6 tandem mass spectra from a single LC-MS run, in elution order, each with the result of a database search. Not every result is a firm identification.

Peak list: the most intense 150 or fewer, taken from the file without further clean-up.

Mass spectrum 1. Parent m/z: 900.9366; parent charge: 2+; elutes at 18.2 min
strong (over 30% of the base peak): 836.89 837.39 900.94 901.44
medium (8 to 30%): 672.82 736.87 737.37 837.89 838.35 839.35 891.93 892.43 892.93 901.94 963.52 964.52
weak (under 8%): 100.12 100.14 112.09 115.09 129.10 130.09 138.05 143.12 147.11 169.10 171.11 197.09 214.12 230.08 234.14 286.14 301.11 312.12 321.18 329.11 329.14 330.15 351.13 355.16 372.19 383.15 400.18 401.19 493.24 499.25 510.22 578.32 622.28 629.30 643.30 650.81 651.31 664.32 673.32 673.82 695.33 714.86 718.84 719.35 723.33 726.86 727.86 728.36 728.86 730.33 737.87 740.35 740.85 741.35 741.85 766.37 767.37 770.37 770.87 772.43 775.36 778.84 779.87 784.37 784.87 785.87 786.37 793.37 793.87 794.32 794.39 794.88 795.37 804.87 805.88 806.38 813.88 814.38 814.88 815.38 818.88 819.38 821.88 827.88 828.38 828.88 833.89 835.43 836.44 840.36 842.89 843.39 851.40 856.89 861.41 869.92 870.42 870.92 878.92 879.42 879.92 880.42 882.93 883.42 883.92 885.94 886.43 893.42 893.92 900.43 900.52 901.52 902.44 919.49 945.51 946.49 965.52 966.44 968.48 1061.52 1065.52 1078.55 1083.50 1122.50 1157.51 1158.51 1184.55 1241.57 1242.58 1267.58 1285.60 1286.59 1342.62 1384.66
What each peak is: nothing assigned
Peptide matches: unknown

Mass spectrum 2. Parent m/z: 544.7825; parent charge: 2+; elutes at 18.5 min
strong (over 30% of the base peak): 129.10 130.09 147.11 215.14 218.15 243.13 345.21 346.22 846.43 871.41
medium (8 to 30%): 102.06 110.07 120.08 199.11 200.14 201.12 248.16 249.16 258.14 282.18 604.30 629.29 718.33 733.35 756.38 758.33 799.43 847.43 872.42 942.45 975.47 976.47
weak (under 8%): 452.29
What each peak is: 102.06 is immonium E | 129.10 is y1-H2O | 130.09 is y1-NH3 | 147.11 is y1 | 201.12 is y4-NH3++ | 215.14 is a2 | 243.13 is b2 | 258.14 is EK internal | 718.33 is y6 | 758.33 is b6 | 846.43 is y7 | 847.43 is y7 M+1 | 942.45 is b8 | 975.47 is y8 | 976.47 is y8 M+1
Peptide matches:
1) IEKYDSAIK plus a sodium ion in place of a proton (+21.982 Da), site not determined: 0.55
2) IEKYDSIAK, carrying a sodium ion in place of a proton (+21.982 Da) at an undetermined site: 0.35

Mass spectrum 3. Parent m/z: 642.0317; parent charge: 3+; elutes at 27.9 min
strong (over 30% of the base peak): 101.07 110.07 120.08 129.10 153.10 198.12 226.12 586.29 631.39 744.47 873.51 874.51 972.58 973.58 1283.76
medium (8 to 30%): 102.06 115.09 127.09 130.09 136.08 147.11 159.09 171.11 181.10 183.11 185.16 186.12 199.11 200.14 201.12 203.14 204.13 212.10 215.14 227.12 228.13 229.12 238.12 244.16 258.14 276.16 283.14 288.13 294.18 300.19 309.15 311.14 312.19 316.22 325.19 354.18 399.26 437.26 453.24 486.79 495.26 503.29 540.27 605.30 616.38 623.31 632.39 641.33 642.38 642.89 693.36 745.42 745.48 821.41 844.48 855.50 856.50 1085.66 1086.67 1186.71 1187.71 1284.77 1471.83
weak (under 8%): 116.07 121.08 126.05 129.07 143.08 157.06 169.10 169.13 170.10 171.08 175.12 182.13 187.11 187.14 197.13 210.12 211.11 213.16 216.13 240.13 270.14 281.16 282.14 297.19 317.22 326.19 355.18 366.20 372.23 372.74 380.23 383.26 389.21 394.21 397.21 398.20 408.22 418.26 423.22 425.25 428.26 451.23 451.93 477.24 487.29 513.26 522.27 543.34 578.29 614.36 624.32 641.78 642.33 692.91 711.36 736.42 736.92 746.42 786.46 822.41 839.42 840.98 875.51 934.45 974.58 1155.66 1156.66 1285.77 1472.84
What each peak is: 101.07 is a1 | 102.06 is immonium E | 129.07 is b1 | 129.10 is y1-H2O | 130.09 is y1-NH3 | 147.11 is y1 | 171.11 is IG internal | 181.10 is TP-H2O internal | 185.16 is LV-CO internal | 186.12 is y2-H2O | 187.11 is y2-NH3 | 187.14 is TL-CO internal | 197.13 is TL-H2O internal | 198.12 is a2 | 199.11 is TP internal | 200.14 is QV-CO internal | 201.12 is y4-NH3++ | 204.13 is y2 | 211.11 is VE-H2O internal | 213.16 is LV internal | 215.14 is TL internal | 226.12 is b2 | 227.12 is b2 M+1 | 228.13 is QV internal | 229.12 is VE internal | 294.18 is PTL-H2O internal | 300.19 is y3-NH3 | 312.19 is PTL internal | 317.22 is y3 | 325.19 is PQV internal | 326.19 is PQV internal M+1 | 354.18 is b3 | 355.18 is b3 M+1 | 418.26 is y4 | 425.25 is a4 | 428.26 is y8-H2O++ | 437.26 is y8++ | 453.24 is b4 | 486.79 is y9++ | 487.29 is y9++ M+1 | 513.26 is PQVST internal | 522.27 is b5-H2O | 540.27 is b5 | 543.34 is y10++ | 614.36 is y6-NH3 | 623.31 is b6-H2O | 624.32 is b6-H2O M+1 | 631.39 is y6 | 632.39 is y6 M+1 | 692.91 is y13++ | 736.42 is y14++ | 736.92 is y14++ M+1 | 744.47 is y7 | 745.48 is y7 M+1 | 821.41 is b8-H2O | 822.41 is b8-H2O M+1 | 839.42 is b8 | 840.98 is y16-H2O++ | 855.50 is y8-H2O | 856.50 is y8-H2O M+1 | 873.51 is y8 | 874.51 is y8 M+1 | 875.51 is y8 M+2 | 972.58 is y9 | 973.58 is y9 M+1 | 974.58 is y9 M+2 | 1085.66 is y10 | 1086.67 is y10 M+1 | 1186.71 is y11 | 1187.71 is y11 M+1 | 1283.76 is y12 | 1284.77 is y12 M+1 | 1285.77 is y12 M+2 | 1471.83 is y14 | 1472.84 is y14 M+1
Peptide matches:
1) (cam)-APQVSTPTLVEIGRTLGK: 0.85
2) something else: 0.15
Modified residues: carbamidomethylation on the N-terminus | Formula: C84H146N24O27 | Intensity explained: 65% | Protein's organism: Equus caballus

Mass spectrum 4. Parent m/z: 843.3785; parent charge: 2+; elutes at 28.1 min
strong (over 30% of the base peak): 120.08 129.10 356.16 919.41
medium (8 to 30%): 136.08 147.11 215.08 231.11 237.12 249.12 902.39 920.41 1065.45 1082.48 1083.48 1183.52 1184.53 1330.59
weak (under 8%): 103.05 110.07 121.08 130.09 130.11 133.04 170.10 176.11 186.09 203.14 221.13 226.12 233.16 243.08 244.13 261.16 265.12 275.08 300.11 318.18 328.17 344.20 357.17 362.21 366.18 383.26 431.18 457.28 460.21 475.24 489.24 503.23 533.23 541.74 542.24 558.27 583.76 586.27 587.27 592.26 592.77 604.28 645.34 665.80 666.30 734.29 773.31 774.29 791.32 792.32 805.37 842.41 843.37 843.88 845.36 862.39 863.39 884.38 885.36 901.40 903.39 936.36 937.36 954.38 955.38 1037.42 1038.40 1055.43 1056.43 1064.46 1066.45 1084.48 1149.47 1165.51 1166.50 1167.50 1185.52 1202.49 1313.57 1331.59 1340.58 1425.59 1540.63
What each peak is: 120.08 is immonium F | 121.08 is immonium F M+1 | 129.10 is y1-H2O | 130.09 is y1-NH3 | 130.11 is y1-H2O M+1 | 133.04 is immonium C(cam) | 136.08 is immonium Y | 147.11 is y1 | 215.08 is a2 | 221.13 is FT-CO internal | 231.11 is FT-H2O internal | 237.12 is TY-CO internal | 243.08 is b2 | 244.13 is y2-NH3 | 249.12 is FT internal | 261.16 is y2 | 265.12 is TY internal | 275.08 is GGC(cam) internal | 318.18 is y3 | 328.17 is a3 | 344.20 is LFT-H2O internal | 356.16 is b3 | 357.17 is b3 M+1 | 362.21 is LFT internal | 431.18 is GGC(cam)R internal | 460.21 is y9++ | 475.24 is a4 | 489.24 is y5 | 503.23 is b4 | 533.23 is y10-NH3++ | 541.74 is y10++ | 542.24 is y10++ M+1 | 583.76 is y11-NH3++ | 586.27 is b5-H2O | 587.27 is b5-H2O M+1 | 592.26 is y11++ | 592.77 is y11++ M+1 | 604.28 is b5 | 645.34 is y6 | 665.80 is y12++ | 666.30 is y12++ M+1 | 805.37 is y7 | 843.37 is parent++ | 843.88 is parent++ M+1 | 845.36 is y8-NH3 | 862.39 is y8 | 863.39 is y8 M+1 | 902.39 is y9-NH3 | 903.39 is y9-NH3 M+1 | 919.41 is y9 | 920.41 is y9 M+1 | 1065.45 is y10-NH3 | 1066.45 is y10-NH3 M+1 | 1082.48 is y10 | 1083.48 is y10 M+1 | 1084.48 is y10 M+2 | 1165.51 is y11-H2O | 1166.50 is y11-NH3 | 1167.50 is y11-NH3 M+1 | 1183.52 is y11 | 1184.53 is y11 M+1 | 1185.52 is y11 M+2 | 1313.57 is y12-NH3 | 1330.59 is y12 | 1331.59 is y12 M+1 | 1425.59 is b13
Peptide matches:
1) C(pyrocam)VLFTYGGC(cam)RGNGNK: 0.75
2) something else: 0.25

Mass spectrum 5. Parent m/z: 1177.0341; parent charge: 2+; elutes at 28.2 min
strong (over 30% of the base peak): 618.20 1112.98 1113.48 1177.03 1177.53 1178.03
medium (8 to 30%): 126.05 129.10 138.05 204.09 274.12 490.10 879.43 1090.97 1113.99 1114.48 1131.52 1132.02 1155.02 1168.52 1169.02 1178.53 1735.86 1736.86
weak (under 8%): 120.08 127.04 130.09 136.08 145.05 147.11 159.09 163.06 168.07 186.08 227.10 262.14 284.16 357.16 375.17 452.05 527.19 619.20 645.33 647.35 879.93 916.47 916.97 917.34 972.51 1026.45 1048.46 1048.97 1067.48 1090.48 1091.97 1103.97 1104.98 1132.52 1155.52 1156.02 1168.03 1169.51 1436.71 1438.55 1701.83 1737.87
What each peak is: 129.10 is y1-H2O | 130.09 is y1-NH3 | 136.08 is immonium Y | 147.11 is y1 | 274.12 is b2 | 357.16 is b3-H2O | 375.17 is b3 | 618.20 is y4 | 619.20 is y4 M+1 | 645.33 is b12-H2O++ | 917.34 is y7 | 1103.97 is b19++ | 1168.03 is parent-H2O++ | 1168.52 is parent-NH3++ | 1169.02 is parent-NH3++ M+1 | 1169.51 is parent-NH3++ M+2 | 1177.03 is parent++ | 1177.53 is parent++ M+1 | 1178.03 is parent++ M+2 | 1178.53 is parent++ M+3 | 1436.71 is b13 | 1438.55 is y12 | 1735.86 is b16 | 1736.86 is b16 M+1 | 1737.87 is b16 M+2
Peptide matches:
1) LC(cam)TVATLRATYGELADC(cam)C(cam)EK + a sodium ion in place of a proton (+21.982 Da) (site open): 0.40
2) something else: 0.60

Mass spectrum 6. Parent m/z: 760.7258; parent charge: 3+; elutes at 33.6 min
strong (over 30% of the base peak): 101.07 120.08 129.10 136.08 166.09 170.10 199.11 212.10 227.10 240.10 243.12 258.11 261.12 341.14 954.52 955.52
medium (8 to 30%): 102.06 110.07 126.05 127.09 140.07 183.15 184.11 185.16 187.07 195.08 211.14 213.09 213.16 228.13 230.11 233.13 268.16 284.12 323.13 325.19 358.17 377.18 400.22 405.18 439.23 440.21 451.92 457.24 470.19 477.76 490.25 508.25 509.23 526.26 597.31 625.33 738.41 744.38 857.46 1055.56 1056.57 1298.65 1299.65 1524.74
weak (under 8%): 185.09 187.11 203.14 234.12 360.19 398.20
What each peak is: 101.07 is a1 | 102.06 is immonium E | 120.08 is immonium F | 166.09 is y1 | 212.10 is b2-H2O | 213.09 is b2-NH3 | 230.11 is b2 | 284.12 is PEG internal | 341.14 is b3-NH3 | 358.17 is b3 | 439.23 is b4-H2O | 440.21 is b4-NH3 | 457.24 is b4 | 470.19 is PEGGE internal | 477.76 is y7++ | 526.26 is b5-H2O | 597.31 is y4 | 625.33 is b6-H2O | 738.41 is b7-H2O | 744.38 is y5 | 857.46 is y6 | 954.52 is y7 | 955.52 is y7 M+1 | 1055.56 is y8 | 1056.57 is y8 M+1 | 1298.65 is y11 | 1299.65 is y11 M+1 | 1524.74 is y13
Peptide matches:
1) QTQVSVLPEGGETPLFRQFF: 0.99
Modified residues: none | Formula: C105H158N26O31 | Intensity explained: 46% | Protein's organism: Equus caballus

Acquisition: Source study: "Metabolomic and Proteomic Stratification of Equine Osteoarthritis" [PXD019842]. Species sampled: Equus caballus. Conditions of this sample: material: synovial fluid; extract: ProteoMiner depleted. Digestion of the proteins employed trypsin. The experiment used Q Exactive as its mass spectrometer.